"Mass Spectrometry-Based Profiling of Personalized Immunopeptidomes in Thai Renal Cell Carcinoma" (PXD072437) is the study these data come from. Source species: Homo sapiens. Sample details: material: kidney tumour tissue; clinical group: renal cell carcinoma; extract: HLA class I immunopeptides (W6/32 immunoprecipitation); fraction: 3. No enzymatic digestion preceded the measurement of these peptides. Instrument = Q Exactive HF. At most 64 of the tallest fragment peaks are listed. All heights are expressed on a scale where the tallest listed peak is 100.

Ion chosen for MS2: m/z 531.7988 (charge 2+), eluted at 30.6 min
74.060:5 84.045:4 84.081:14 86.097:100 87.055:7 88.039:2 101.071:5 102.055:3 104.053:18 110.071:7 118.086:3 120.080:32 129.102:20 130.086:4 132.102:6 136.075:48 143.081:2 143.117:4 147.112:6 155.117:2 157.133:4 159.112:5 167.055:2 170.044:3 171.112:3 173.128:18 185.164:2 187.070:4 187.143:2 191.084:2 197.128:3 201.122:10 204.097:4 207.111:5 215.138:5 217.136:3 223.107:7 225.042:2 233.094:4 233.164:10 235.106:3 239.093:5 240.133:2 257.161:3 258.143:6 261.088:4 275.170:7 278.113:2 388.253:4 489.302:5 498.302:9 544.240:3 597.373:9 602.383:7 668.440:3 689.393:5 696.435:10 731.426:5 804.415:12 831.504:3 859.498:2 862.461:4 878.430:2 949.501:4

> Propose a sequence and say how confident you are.
LSMELTIQK
Assignment confidence: 99%
Runners-up: n/a

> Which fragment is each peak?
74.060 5 Imm-T
84.045 4 Imm-E-H2O
84.081 14 Imm-K-NH3
86.097 100 Imm-L/I
87.055 7 ?
88.039 2 ?
101.071 5 Imm-Q
102.055 3 Imm-E
104.053 18 Imm-M
110.071 7 ?
118.086 3 ?
120.080 32 ?
129.102 20 y1-H2O
130.086 4 y1-NH3
132.102 6 ?
136.075 48 ?
143.081 2 ?
143.117 4 ?
147.112 6 y1
155.117 2 ?
157.133 4 ?
159.112 5 ?
167.055 2 ?
170.044 3 ?
171.112 3 ?
173.128 18 a2
185.164 2 ?
187.070 4 ?
187.143 2 ?
191.084 2 ?
197.128 3 ?
201.122 10 b2
204.097 4 ?
207.111 5 ?
215.138 5 ?
217.136 3 ?
223.107 7 ?
225.042 2 ?
233.094 4 ?
233.164 10 ?
235.106 3 ?
239.093 5 ?
240.133 2 ?
257.161 3 y2-H2O
258.143 6 y2-NH3
261.088 4 ?
275.170 7 y2
278.113 2 ?
388.253 4 y3
489.302 5 y4
498.302 9 ?
544.240 3 ?
597.373 9 ?
602.383 7 y5
668.440 3 ?
689.393 5 ?
696.435 10 ?
731.426 5 y6
804.415 12 ?
831.504 3 ?
859.498 2 ?
862.461 4 y7
878.430 2 ?
949.501 4 y8

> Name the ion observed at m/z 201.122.
m/z 201.122, ion b2, the first 2 residues (LS), charge 1+.

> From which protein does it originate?
Centromere/kinetochore protein zw10 homolog (ZW10, O43264), residues 162 to 170.

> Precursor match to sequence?
Using the theoretical m/z of 531.7968, one obtains an error of +3.7 ppm.